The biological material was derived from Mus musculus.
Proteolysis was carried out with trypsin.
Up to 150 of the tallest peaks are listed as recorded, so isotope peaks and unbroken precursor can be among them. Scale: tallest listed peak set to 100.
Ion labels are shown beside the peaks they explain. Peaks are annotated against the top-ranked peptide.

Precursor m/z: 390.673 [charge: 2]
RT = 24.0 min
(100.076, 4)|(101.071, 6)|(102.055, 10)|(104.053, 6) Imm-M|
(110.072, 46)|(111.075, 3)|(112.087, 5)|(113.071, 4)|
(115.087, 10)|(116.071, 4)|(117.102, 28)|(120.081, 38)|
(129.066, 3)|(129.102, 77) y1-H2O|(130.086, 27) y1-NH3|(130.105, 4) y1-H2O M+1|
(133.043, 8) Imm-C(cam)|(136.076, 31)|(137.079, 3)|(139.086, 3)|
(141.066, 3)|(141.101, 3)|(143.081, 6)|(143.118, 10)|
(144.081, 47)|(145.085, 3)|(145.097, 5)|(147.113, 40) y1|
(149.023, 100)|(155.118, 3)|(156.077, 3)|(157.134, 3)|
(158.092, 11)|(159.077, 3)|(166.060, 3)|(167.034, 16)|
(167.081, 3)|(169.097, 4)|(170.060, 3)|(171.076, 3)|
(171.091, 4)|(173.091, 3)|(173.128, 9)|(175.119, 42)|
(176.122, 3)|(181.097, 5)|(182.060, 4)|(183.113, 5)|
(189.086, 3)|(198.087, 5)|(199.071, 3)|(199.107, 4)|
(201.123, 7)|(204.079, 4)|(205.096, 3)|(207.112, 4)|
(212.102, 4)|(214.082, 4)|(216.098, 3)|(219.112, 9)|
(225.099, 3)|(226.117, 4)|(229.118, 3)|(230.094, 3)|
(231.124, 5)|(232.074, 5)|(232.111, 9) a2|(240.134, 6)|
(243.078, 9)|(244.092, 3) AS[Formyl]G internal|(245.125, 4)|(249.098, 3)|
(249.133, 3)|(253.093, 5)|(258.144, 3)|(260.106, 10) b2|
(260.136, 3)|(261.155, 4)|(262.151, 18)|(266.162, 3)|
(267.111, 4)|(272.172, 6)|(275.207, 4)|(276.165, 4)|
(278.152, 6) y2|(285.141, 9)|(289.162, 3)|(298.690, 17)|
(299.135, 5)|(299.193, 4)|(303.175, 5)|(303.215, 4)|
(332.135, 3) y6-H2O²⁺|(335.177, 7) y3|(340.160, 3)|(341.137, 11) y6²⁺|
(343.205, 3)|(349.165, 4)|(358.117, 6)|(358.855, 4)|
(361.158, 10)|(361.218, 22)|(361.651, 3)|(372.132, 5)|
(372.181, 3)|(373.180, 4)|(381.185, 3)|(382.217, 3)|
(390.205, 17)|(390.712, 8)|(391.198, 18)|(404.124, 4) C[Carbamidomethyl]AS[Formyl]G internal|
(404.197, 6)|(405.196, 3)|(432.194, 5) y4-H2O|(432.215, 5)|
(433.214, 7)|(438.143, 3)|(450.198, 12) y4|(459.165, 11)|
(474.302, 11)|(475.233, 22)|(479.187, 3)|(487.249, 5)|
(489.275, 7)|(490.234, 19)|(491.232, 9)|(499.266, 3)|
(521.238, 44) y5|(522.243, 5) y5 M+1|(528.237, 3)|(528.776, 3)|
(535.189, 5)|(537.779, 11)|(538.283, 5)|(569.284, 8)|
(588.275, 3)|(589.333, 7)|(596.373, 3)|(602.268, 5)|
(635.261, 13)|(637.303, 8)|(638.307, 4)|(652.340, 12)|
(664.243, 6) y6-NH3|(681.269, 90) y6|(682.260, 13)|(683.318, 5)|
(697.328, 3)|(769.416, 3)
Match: VC[Carbamidomethyl]AS[Formyl]GMK
Estimated probability: 90%
Modified residues: carbamidomethylation on C2 and formylation on S4
Taxon: Mus musculus
Stretches of unproven order: none